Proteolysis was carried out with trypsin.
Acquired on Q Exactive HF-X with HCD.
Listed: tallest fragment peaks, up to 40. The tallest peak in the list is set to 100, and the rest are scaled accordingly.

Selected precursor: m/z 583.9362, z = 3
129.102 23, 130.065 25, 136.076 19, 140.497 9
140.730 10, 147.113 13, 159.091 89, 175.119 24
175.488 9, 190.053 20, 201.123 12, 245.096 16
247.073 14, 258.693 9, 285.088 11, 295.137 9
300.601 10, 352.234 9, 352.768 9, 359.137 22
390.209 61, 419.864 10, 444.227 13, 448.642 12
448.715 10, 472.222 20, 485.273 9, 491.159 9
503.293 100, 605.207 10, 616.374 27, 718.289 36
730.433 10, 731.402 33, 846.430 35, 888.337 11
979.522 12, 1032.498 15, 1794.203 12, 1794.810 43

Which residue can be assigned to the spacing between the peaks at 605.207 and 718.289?
Gap: 113.082 | Match: leucine or isoleucine (L/I) | Residue mass: 113.084

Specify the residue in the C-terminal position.
Arginine, i.e. R.

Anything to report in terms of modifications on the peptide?
Yep: oxidation on M4.

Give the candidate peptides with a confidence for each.
MDPM(+15.99)NIWDDIITNR
Posterior probability: 90%
Close rivals: M(+15.99)DPMNIWDDIITNR 5%
These differ only in where the modification sits.

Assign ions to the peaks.
159.09,Imm-W
175.12,y1
245.10,internal PM(+15.99)
247.07,b2
359.14,internal PM(+15.99)N
390.21,y3
472.22,internal PM(+15.99)NI
491.16,b4
503.29,y4
605.21,b5
616.37,y5
718.29,b6
731.40,y6
846.43,y7
1032.50,y8

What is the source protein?
DNA-dependent protein kinase catalytic subunit (PRKDC, P78527), residues 3173 to 3186.

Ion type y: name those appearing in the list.
y1, y3, y4, y5, y6, y7 and y8.

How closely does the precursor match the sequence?
Against the calculated m/z of 583.9360, the error is +0.3 ppm.

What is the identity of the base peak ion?
The identity of the m/z 503.293 peak is y4: the last 4 residues (ITNR), charge 1+.